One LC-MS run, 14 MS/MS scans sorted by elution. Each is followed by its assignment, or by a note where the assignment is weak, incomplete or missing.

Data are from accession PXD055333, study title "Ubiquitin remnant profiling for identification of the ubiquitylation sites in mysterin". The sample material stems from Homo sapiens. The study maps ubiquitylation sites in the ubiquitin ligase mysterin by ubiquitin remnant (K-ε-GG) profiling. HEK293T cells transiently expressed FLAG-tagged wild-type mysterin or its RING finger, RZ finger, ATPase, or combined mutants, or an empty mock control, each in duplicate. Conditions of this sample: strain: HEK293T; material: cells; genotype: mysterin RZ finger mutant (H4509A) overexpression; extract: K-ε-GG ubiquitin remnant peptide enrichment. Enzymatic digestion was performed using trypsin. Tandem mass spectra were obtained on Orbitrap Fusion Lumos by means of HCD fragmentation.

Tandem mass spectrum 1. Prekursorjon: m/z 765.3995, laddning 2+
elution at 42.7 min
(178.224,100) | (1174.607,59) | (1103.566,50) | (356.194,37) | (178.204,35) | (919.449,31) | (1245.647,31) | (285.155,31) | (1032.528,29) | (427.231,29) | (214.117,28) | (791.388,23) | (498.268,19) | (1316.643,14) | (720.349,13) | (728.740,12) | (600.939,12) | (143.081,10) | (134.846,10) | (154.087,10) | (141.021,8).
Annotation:
720.349	y5
791.388	y6
919.449	y7
1032.528	y8
1103.566	y9
1174.607	y10
1245.647	y11
143.081	b2
214.117	b3
285.155	b4
356.194	b5
427.231	b6
498.268	b7
Best hit: AAAAAAALQAK[+114.0429]SDEK
Match probability: 0.95

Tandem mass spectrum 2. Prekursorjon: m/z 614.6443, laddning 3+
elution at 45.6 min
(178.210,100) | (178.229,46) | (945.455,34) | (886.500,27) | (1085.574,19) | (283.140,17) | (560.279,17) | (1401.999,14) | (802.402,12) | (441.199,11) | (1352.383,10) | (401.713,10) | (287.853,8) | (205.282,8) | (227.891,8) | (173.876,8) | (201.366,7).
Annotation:
560.279	y5
802.402	y6
401.713	y6 2+
1085.574	y9
Best hit: GKPEDVMPSVK[+114.0429]GAQER
Match probability: 0.60

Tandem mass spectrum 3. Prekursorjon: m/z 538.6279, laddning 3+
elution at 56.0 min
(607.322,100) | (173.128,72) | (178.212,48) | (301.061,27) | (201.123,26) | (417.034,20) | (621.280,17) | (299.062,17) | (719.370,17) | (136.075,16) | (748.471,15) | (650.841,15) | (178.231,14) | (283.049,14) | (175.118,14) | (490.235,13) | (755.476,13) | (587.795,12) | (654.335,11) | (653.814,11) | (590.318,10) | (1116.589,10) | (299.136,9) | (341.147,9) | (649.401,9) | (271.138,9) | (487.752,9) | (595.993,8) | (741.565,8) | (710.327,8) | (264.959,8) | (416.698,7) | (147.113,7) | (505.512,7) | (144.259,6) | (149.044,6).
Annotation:
147.113	y1
755.476	y6
1116.589	y10
607.322	y11 2+
650.841	y12 2+
201.123	b2
173.128	a2
299.136	int(SPGG)
Best hit: SILSPGGSC[+57.0215]GPIK[+114.0429]VK
Match probability: 0.80
Close rivals: SILSPGGSC[+57.0215]GPIKVK[+114.0429], probability 0.10
Same sequence; the site is what is uncertain.

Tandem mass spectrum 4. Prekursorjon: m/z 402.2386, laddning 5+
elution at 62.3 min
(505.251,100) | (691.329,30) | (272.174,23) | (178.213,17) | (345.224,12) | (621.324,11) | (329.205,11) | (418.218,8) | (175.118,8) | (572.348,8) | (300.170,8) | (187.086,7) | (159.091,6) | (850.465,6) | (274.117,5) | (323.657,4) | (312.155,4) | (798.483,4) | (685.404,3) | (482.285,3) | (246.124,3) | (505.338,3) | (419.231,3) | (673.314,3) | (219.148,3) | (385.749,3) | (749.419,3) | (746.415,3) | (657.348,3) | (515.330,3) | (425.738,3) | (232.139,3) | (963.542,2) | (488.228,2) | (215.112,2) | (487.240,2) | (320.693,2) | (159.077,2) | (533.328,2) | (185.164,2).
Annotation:
621.324	y5
749.419	y6
850.465	y7
425.738	y7 2+
963.542	y8
482.285	y8 2+
685.404	b5
798.483	b6
Best hit: K[+114.0429]SKNILFVITKPDVYK
Match probability: 0.75
Close rivals: KSK[+114.0429]NILFVITKPDVYK, probability 0.15
Same sequence; the site is what is uncertain.

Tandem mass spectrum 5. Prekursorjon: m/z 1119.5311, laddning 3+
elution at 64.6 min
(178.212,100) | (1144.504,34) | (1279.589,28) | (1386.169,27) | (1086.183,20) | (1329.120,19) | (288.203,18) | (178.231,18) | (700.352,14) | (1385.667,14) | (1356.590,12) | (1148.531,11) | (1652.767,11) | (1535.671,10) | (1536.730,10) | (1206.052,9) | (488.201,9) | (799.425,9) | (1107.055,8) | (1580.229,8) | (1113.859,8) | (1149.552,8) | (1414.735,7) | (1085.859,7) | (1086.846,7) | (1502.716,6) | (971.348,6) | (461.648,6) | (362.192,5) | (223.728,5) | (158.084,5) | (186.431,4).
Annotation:
288.203	y2
1144.504	y10
1356.590	y12
1652.767	y15
1148.531	y19 2+
1206.052	y20 2+
1279.589	y21 2+
1329.120	y22 2+
1385.667	y23 2+
488.201	b5
700.352	b7
799.425	b8
1107.055	b19 2+
1113.859	p-NH3 3+
1386.169	y23 2+ isotope
Best hit: TPSSDVLVFDYTK[+114.0429]HPAKPDPSGEC[+57.0215]NPDLR
Match probability: 0.80
Close rivals: TPSSDVLVFDYTKHPAK[+114.0429]PDPSGEC[+57.0215]NPDLR, probability 0.05
Same sequence; the site is what is uncertain.

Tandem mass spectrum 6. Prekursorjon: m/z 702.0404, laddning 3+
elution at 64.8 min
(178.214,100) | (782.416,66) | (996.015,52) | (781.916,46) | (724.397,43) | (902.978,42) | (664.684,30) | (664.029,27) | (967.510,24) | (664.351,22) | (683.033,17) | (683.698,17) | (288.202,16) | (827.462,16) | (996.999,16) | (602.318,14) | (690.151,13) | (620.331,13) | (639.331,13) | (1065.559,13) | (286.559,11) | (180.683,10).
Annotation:
288.202	y2
827.462	y7
724.397	y12 2+
781.916	y13 2+
902.978	y14 2+
967.510	y15 2+
996.015	y16 2+
639.331	b10 2+
782.416	y13 2+ isotope
Best hit: LGEK[+114.0429]DTSLYRPALEELR
Match probability: 0.90

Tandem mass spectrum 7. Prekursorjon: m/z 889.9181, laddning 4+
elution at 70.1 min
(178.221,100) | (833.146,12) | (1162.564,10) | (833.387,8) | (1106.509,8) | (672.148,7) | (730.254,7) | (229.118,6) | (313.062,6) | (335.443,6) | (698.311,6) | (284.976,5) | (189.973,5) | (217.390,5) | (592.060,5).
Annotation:
1162.564	y9
229.118	b2
Best hit: IDPTVTMM[+15.9949]QVEEKPDVTYSDVGGC[+57.0215]K[+114.0429]EQIEK
Match probability: 0.25
Close rivals: IDPTVTM[+15.9949]MQVEEKPDVTYSDVGGC[+57.0215]K[+114.0429]EQIEK, probability 0.25
Same sequence; the site is what is uncertain.

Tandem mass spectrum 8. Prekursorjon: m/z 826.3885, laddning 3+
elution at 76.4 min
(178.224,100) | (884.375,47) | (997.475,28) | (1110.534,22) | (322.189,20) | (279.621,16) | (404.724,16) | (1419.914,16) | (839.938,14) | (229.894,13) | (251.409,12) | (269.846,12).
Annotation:
322.189	y2
884.375	y8
997.475	y9
1110.534	y10
Best hit: EMYKTDLEK[+114.0429]DIISDTSGDFR
Match probability: 0.35
Close rivals: EMYK[+114.0429]TDLEKDIISDTSGDFR, probability 0.25
Same sequence; the site is what is uncertain.

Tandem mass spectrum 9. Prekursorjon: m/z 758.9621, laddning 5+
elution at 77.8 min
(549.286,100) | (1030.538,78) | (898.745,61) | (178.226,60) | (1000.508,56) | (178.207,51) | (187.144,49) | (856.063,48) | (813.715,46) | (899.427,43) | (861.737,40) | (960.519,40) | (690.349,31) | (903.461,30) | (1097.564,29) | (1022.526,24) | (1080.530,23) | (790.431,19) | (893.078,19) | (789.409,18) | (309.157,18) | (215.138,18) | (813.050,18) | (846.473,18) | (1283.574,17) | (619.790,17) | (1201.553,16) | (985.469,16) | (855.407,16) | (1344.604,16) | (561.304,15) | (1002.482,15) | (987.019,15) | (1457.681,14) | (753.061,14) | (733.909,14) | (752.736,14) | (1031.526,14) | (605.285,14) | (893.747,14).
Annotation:
561.304	y4
690.349	y5
789.409	y6
903.461	y7
1000.508	y8
1097.564	y9
549.286	y9 2+
813.050	b18 3+
1283.574	b19 2+
856.063	b19 3+
898.745	b20 3+
1080.530	y9-NH3
309.157	int(PPN)
Best hit: MDRYDK[+114.0429]SNILWDKEHIYDEQPPNVEEWVK
Match probability: 0.80
Close rivals: MDRYDKSNILWDK[+114.0429]EHIYDEQPPNVEEWVK, probability 0.10
Same sequence; the site is what is uncertain.

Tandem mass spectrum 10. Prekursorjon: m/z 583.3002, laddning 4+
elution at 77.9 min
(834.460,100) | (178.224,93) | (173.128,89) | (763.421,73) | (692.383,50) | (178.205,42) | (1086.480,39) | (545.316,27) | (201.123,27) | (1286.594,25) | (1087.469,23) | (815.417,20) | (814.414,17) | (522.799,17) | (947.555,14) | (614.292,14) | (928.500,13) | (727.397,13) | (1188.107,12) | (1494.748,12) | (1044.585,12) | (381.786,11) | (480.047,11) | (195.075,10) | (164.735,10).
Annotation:
545.316	y3
692.383	y4
763.421	y5
834.460	y6
947.555	y7
1044.585	y8
522.799	y8 2+
201.123	b2
814.414	b7
1286.594	b11
173.128	a2
Best hit: TVLEHYALEDDPLAAFK[+114.0429]QR
Match probability: 0.90

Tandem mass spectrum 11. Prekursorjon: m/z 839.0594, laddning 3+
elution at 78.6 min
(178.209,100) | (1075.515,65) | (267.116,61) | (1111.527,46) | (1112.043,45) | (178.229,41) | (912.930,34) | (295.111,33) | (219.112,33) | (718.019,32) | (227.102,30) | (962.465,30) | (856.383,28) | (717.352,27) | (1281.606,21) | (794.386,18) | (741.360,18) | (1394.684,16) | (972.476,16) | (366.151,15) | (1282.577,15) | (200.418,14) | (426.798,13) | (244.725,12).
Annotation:
794.386	y6
1281.606	y9
1394.684	y10
741.360	y11 2+
856.383	y13 2+
912.930	y14 2+
962.465	y15 2+
1075.515	y17 2+
295.111	b2
366.151	b3
267.116	a2
227.102	int(PE)
Best hit: YMAPEVLDDSINMK[+114.0429]HFESFK
Match probability: 0.90

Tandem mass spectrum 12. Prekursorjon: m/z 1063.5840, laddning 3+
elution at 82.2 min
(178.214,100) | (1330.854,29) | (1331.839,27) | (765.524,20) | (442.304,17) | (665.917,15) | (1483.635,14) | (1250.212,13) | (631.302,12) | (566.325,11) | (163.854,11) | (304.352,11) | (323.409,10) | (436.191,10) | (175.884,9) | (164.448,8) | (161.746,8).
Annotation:
442.304	y4
765.524	y7
1330.854	y12
665.917	y12 2+
566.325	int(PLVQQ)
Best hit: EGSTQQLQTTSPK[+114.0429]VMQPLVQQPILPVVK
Match probability: 0.60

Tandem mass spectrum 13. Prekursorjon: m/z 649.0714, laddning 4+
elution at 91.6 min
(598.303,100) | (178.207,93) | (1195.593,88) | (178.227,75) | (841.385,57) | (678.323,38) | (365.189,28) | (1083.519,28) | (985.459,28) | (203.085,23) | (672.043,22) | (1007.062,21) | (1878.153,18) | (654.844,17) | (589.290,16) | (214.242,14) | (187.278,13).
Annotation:
985.459	y7
1195.593	y9
598.303	y9 2+
654.844	y10 2+
365.189	b3
678.323	b6
841.385	b7
1083.519	b9
589.290	y9-H2O 2+
203.085	int(MA)
Best hit: NLHSPEYLEMALPLFC[+57.0215]K[+114.0429]AMSK
Match probability: 0.85

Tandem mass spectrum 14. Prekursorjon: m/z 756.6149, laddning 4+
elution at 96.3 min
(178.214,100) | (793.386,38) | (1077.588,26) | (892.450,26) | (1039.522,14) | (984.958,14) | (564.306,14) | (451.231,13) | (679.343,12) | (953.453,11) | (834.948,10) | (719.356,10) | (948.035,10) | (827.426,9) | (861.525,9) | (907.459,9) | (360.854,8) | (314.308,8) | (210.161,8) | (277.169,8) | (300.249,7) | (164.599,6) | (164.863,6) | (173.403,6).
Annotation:
451.231	y3
679.343	y5
793.386	y6
892.450	y7
1039.522	y8
Best hit: QVHPDTGISSK[+114.0429]AMGIM[+15.9949]NSFVNDIFER
Match probability: 0.30
Close rivals: QVHPDTGISSK[+114.0429]AM[+15.9949]GIMNSFVNDIFER, probability 0.30
Same sequence; the site is what is uncertain.